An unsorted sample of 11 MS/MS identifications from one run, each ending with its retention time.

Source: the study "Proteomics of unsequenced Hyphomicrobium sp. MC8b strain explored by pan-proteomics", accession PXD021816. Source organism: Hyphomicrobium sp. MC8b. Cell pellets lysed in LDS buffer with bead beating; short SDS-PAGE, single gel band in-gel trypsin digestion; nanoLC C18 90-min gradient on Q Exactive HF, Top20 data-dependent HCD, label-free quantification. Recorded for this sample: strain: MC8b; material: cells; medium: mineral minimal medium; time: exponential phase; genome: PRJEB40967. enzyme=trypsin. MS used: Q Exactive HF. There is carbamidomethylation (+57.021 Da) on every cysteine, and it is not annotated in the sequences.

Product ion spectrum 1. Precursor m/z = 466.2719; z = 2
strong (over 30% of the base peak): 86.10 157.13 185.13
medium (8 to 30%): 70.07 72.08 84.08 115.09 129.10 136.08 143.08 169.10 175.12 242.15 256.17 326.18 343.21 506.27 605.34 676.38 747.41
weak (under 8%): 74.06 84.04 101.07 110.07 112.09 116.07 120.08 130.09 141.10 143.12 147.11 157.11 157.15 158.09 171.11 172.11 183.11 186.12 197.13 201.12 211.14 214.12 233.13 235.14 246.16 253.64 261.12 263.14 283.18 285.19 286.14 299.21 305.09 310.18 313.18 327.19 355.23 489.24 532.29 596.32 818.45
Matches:
  LAAAVYPAR - 0.99
Peaks accounted for: imm(P) = 70.07, imm(V) = 72.08, imm(L/I) = 86.10, imm(R-17) = 112.09, int(AA-28) = 115.09, imm(Y) = 136.08, int(PA-28) = 141.10, int(AA) = 143.08, int(AV-28) = 143.12, a2 = 157.13, y1-17 = 158.09, int(PA) = 169.10, int(AV) = 171.11, y1 = 175.12, b2 = 185.13, int(AAA) = 214.12, int(YP-28) = 233.13, int(VY-28) = 235.14, int(AAV) = 242.15, y2 = 246.16, y4^2 = 253.64, b3 = 256.17, int(YP) = 261.12, int(VY) = 263.14, int(AAAV) = 313.18, y3-17 = 326.18, y3 = 343.21, y4-17 = 489.24, y4 = 506.27, y5 = 605.34, y6 = 676.38, y7 = 747.41, y8 = 818.45
RT (min): 30.8

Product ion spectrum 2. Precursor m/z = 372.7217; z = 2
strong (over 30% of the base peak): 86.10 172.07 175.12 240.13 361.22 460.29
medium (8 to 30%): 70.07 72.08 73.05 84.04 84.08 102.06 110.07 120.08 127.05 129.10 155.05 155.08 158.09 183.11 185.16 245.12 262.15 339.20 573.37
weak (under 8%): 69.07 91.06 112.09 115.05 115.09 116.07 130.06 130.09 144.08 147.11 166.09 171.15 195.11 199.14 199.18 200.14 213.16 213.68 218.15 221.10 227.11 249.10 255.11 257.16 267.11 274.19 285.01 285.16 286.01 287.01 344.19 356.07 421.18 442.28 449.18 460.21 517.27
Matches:
  GNIVVSR - 0.99
Peaks accounted for: imm(V) = 72.08, imm(L/I) = 86.10, imm(R-17) = 112.09, a2 = 144.08, b2-17 = 155.05, y1-17 = 158.09, int(VV-28) = 171.15, b2 = 172.07, y1 = 175.12, int(IV-28) = 185.16, int(VV) = 199.14, int(IV) = 213.16, y2-17 = 245.12, a3 = 257.16, y2 = 262.15, b3 = 285.16, y3-17 = 344.19, y3 = 361.22, y4-18 = 442.28, y4 = 460.29, y5 = 573.37
RT (min): 17.2

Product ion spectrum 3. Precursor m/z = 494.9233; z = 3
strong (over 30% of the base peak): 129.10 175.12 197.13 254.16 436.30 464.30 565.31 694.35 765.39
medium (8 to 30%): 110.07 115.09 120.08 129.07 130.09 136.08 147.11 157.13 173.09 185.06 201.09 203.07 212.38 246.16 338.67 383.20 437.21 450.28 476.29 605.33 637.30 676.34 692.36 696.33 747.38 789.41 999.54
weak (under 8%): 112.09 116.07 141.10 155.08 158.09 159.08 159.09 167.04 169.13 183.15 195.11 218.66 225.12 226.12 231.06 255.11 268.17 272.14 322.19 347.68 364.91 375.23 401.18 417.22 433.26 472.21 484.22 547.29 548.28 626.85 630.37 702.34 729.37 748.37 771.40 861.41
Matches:
  DDPRPLPSETSLR - 0.99
Peaks accounted for: imm(R-17) = 112.09, y1-17 = 158.09, y1 = 175.12, a2 = 203.07, b2 = 231.06, b6-18^2 = 338.67, b6^2 = 347.68, y3 = 375.23, int(PRPL) = 464.30, y4 = 476.29, b4 = 484.22, y5 = 605.33, y11^2 = 626.85, b6-18 = 676.34, y6 = 692.36, b6 = 694.35, y7-18 = 771.40, y7 = 789.41, b8-17 = 861.41, y9 = 999.54
RT (min): 36.3

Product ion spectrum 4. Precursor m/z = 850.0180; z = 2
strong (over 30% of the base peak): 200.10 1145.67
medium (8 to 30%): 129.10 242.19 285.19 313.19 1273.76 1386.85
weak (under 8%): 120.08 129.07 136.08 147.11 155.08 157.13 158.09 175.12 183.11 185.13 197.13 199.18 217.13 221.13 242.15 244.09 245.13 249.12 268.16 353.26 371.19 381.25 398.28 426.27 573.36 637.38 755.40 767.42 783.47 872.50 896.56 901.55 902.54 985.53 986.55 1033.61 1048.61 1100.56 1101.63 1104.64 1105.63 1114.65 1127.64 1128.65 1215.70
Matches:
  GAAILKPFSQLTVVVR - 0.99
Peaks accounted for: imm(F) = 120.08, b2 = 129.07, int(AI-28) = 157.13, y1-17 = 158.09, y1 = 175.12, int(AI) = 185.13, b3 = 200.10, int(PF-28) = 217.13, int(QL) = 242.15, int(LK) = 242.19, int(PF) = 245.13, a4 = 285.19, b4 = 313.19, a5 = 398.28, b5 = 426.27, y11^2 = 637.38, y8 = 901.55, y9 = 1048.61, y10-17 = 1128.65, y10 = 1145.67, y11 = 1273.76, y12 = 1386.85
RT (min): 73.1

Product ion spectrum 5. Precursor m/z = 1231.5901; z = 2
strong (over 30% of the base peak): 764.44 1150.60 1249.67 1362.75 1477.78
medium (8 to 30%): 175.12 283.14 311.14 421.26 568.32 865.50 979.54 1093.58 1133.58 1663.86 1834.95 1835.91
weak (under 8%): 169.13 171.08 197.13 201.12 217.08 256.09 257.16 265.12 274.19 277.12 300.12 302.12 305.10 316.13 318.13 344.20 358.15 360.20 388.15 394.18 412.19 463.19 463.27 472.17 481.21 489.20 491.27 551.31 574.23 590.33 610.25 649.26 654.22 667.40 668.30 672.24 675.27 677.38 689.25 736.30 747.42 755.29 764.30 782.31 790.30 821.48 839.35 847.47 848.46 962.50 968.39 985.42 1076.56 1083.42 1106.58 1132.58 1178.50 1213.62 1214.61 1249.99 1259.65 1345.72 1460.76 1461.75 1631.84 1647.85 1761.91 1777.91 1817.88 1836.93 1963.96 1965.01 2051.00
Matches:
  FYTSEGNWDLVGNNTPVFFVR - 0.99
Peaks accounted for: int(PV-28) = 169.13, y1 = 175.12, int(PV) = 197.13, int(SE) = 217.08, y2-17 = 257.16, int(YT) = 265.12, y2 = 274.19, a2 = 283.14, b2 = 311.14, int(PVF) = 344.20, int(GNW) = 358.15, b3-18 = 394.18, b3 = 412.19, y3 = 421.26, b4-18 = 481.21, int(PVFF) = 491.27, y4-17 = 551.31, y4 = 568.32, int(PVFFV) = 590.33, b5-18 = 610.25, y5 = 667.40, y6-17 = 747.42, y6 = 764.44, b7-17 = 782.31, y7-18 = 847.47, y7-17 = 848.46, y7 = 865.50, b8-17 = 968.39, y8 = 979.54, y9-17 = 1076.56, b9-17 = 1083.42, y9 = 1093.58, y10-18 = 1132.58, y10-17 = 1133.58, y10 = 1150.60, y11 = 1249.67, y12-17 = 1345.72, y12 = 1362.75, y13-17 = 1460.76, y13-17+i = 1461.75, y13 = 1477.78, y14 = 1663.86, y15 = 1777.91, y16 = 1834.95, y17 = 1963.96, y18 = 2051.00
RT (min): 84.1

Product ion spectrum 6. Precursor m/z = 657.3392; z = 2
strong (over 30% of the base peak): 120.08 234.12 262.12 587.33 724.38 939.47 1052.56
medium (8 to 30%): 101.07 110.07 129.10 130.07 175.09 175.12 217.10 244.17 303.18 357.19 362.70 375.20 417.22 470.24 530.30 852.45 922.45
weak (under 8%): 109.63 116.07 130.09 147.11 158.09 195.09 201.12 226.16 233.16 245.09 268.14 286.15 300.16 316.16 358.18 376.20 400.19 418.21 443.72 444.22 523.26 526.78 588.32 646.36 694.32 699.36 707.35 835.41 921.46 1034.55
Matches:
  NFLSQHGINGAR - 0.99
Peaks accounted for: imm(Q) = 101.07, imm(H) = 110.07, imm(F) = 120.08, y1-17 = 158.09, y1 = 175.12, int(HG) = 195.09, int(LS) = 201.12, a2 = 234.12, b2-17 = 245.09, b2 = 262.12, y3-17 = 286.15, y3 = 303.18, b3-18 = 357.19, b3-17 = 358.18, y7^2 = 362.70, b3 = 375.20, y4-17 = 400.19, y4 = 417.22, y8-17^2 = 418.21, b4-18 = 444.22, y9^2 = 470.24, y10^2 = 526.78, y5 = 530.30, y6 = 587.33, y7-17 = 707.35, y7 = 724.38, y8-17 = 835.41, y8 = 852.45, y9-18 = 921.46, y9-17 = 922.45, y9 = 939.47, y10-18 = 1034.55, y10 = 1052.56
RT (min): 33.2

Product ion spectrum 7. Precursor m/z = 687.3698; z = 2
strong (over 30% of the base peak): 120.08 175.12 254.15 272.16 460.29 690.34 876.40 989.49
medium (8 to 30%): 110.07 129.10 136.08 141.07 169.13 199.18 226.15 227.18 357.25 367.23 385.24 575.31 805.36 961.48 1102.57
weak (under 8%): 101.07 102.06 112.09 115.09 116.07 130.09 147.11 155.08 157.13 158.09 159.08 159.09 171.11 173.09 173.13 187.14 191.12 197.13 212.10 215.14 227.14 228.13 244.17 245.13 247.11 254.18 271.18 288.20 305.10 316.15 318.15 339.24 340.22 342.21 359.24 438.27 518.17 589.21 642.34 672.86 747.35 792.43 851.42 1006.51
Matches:
  GTILIADDDTAIR - 0.99
Peaks accounted for: imm(R-17) = 112.09, b2-18 = 141.07, y1-17 = 158.09, b2 = 159.08, y1 = 175.12, int(TI-28) = 187.14, int(TI-18) = 197.13, int(IL-28) = 199.18, int(TI) = 215.14, int(IL) = 227.18, a3 = 244.17, b3-18 = 254.15, y2-17 = 271.18, b3 = 272.16, y2 = 288.20, y3-17 = 342.21, a4 = 357.25, y3 = 359.24, b4-18 = 367.23, b4 = 385.24, y4 = 460.29, y5 = 575.31, y6 = 690.34, y7 = 805.36, y8 = 876.40, y9 = 989.49, y10 = 1102.57
RT (min): 57.9

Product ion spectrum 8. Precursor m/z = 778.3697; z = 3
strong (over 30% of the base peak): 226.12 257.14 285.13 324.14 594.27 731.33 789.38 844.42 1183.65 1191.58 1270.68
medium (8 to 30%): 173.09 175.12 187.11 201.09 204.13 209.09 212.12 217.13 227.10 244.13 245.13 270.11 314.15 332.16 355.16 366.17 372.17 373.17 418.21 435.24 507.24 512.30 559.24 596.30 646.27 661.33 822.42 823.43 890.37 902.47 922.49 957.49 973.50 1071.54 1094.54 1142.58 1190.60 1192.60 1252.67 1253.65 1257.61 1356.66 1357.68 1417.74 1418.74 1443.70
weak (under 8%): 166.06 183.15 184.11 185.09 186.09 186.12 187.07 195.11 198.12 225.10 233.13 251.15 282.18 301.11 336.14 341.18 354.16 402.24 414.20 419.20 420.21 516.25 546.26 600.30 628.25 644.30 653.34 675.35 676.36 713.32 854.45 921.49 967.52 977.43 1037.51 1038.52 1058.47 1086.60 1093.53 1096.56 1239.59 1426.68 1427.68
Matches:
  DKEGESPFSVDANLLHSSSEGK - 0.99
Peaks accounted for: y2-18 = 186.12, y2-17 = 187.11, y2 = 204.13, b2-18 = 226.12, b2-17 = 227.10, b2 = 244.13, int(DAN) = 301.11, int(SPF-18) = 314.15, int(SPF) = 332.16, b3-18 = 355.16, y7^2 = 366.17, b7^2 = 372.17, b3 = 373.17, y8-17^2 = 414.20, y4 = 420.21, y5 = 507.24, int(PFSVD) = 546.26, b5 = 559.24, y6 = 594.27, b6-18 = 628.25, b6 = 646.27, y7-18 = 713.32, y7 = 731.33, y8 = 844.42, y9 = 957.49, b9 = 977.43, b10-18 = 1058.47, y10 = 1071.54, y11 = 1142.58, y12-18 = 1239.59, y12 = 1257.61, y13 = 1356.66, y14-17 = 1426.68, y14-17+i = 1427.68, y14 = 1443.70
Looks chimeric with: HFSPLAIGAPEPYR [z=2] - y1 = 175.12, b2 = 285.13, y3 = 435.24, b6 = 653.34, y5 = 661.33, y7 = 789.38, y8 = 902.47, y10 = 1086.60, y11 = 1183.65, y12 = 1270.68
RT (min): 55.4

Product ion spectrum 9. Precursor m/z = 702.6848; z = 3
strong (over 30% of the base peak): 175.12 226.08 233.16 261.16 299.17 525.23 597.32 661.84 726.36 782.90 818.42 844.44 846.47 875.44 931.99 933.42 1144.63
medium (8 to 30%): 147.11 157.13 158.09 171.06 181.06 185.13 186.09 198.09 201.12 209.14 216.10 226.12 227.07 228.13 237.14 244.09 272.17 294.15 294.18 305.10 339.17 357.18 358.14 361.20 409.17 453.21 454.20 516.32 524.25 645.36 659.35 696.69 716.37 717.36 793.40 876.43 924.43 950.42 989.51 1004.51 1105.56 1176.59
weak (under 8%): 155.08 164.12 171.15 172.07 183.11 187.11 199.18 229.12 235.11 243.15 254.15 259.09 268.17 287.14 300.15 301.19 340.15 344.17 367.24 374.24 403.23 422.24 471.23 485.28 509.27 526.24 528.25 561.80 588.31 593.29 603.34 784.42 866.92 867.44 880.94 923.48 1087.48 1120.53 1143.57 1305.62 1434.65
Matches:
  QDLNAIEEATGYRELVER - 0.99
Peaks accounted for: int(AI-28) = 157.13, y1-17 = 158.09, y1 = 175.12, int(AI) = 185.13, int(NA) = 186.09, int(DL-28) = 201.12, a2 = 216.10, b2-18 = 226.08, b2-17 = 227.07, int(LN) = 228.13, int(DL) = 229.12, b2 = 244.09, int(EE) = 259.09, y2-17 = 287.14, int(LNA) = 299.17, b3-18 = 339.17, b3-17 = 340.15, b3 = 357.18, y3 = 403.23, b4-18 = 453.21, y4 = 516.32, b5-18 = 524.25, b5-17 = 525.23, y9^2 = 561.80, y10-18^2 = 588.31, y10^2 = 597.32, y5 = 645.36, y11^2 = 661.84, precursor-18^3 = 696.69, y12-18^2 = 717.36, y12^2 = 726.36, y13^2 = 782.90, y14^2 = 818.42, y15-17^2 = 866.92, y15^2 = 875.44, y16-17^2 = 923.48, y16^2 = 931.99, y8-17 = 1004.51, y9-17 = 1105.56, y10-17 = 1176.59
RT (min): 68.7

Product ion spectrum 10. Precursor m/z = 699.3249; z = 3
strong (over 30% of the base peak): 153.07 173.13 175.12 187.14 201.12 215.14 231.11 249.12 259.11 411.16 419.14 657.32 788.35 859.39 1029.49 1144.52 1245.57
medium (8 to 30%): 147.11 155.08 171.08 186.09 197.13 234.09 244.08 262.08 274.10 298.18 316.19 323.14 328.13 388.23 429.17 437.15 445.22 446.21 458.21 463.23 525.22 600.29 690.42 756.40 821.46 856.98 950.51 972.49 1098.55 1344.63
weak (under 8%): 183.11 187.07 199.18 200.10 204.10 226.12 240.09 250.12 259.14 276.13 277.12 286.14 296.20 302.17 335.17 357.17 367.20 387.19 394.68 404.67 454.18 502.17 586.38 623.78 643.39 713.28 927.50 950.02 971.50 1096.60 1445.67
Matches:
  EFCTITVTDGIAMGHQGMK - 0.99
Peaks accounted for: y1 = 147.11, int(TV-28) = 173.13, int(TV-18) = 183.11, int(TI-28) = 187.14, int(TI-18) = 197.13, int(TV) = 201.12, int(TI) = 215.14, int(CT-28) = 234.09, int(CT-18) = 244.08, a2 = 249.12, b2-18 = 259.11, int(CT) = 262.08, int(TDG) = 274.10, b2 = 277.12, int(DGI) = 286.14, int(TIT-18) = 298.18, int(TVT) = 302.17, int(TIT) = 316.19, int(GHQ) = 323.14, y3 = 335.17, int(TDGI) = 387.19, y7^2 = 394.68, b3-18 = 419.14, b3 = 437.15, y4-18 = 445.22, y4-17 = 446.21, int(MGHQ) = 454.18, y4 = 463.23, y5 = 600.29, y6 = 657.32, y7 = 788.35, y8 = 859.39, y9 = 972.49, y10 = 1029.49, y11 = 1144.52, y12 = 1245.57, y13 = 1344.63, y14 = 1445.67
RT (min): 60.7

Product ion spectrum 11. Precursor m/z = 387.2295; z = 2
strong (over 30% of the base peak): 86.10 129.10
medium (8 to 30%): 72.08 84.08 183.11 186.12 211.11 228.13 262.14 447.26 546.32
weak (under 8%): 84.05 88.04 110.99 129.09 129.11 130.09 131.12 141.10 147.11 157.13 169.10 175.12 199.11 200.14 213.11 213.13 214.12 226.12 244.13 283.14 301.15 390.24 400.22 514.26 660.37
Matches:
  LNVGKDK - 0.99
Peaks accounted for: imm(V) = 72.08, imm(K-17) = 84.08, imm(L/I) = 86.10, imm(D) = 88.04, y1-18 = 129.10, y1-17 = 130.09, y1 = 147.11, int(GK) = 186.12, a2 = 200.14, b2-17 = 211.11, int(NV) = 214.12, b2 = 228.13, y2-18 = 244.13, y2 = 262.14, int(GKD) = 301.15, y3 = 390.24, int(VGKD) = 400.22, y4 = 447.26, y5 = 546.32, y6 = 660.37
RT (min): 6.0